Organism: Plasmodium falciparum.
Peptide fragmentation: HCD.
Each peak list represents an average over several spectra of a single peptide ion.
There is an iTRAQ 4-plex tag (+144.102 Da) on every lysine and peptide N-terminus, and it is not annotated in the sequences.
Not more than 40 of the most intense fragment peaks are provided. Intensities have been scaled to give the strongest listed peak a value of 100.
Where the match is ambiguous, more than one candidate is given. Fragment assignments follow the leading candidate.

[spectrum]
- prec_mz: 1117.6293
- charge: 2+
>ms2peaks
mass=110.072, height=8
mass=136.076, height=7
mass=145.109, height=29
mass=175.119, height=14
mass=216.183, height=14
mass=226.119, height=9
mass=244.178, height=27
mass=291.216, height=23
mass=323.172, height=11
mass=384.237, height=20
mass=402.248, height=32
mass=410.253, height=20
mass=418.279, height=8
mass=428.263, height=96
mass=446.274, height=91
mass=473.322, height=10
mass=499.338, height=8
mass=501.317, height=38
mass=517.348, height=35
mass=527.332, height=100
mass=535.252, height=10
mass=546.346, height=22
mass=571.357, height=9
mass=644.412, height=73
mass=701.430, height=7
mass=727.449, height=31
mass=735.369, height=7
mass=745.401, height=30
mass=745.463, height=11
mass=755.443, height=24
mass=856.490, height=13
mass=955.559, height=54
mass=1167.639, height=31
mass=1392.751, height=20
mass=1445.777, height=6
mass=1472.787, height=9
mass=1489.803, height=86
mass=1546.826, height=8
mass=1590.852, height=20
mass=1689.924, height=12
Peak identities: 145.11 = tag ion; 175.12 = y1; 216.18 = a1; 226.12 = int. PQ; 244.18 = b1; 323.17 = int. PPQ; 418.28 = a3; 428.26 = b3-H2O; 446.27 = b3; 527.33 = b4-H2O; 535.25 = int. PPQPD; 571.36 = y5; 644.41 = b5; 727.45 = b6-H2O; 745.40 = y14^2; 745.46 = b6; 755.44 = y7; 856.49 = y8; 955.56 = y9; 1167.64 = y11; 1392.75 = y13; 1472.79 = y14-NH3; 1489.80 = y14; 1590.85 = y15; 1689.92 = y16
Top hit: VTTVVTPPQPDVTPSPLSVR (confidence 0.99)
Modifications: only the fixed ones | Calculated monoisotopic mass: 2233.2440 Da | Share of listed intensity explained: 77% | Bond coverage: 12 of 19 | Taxon: Plasmodium falciparum | Order taken from the database: P8-Q9, P10-D11, P14-S15, P16-V19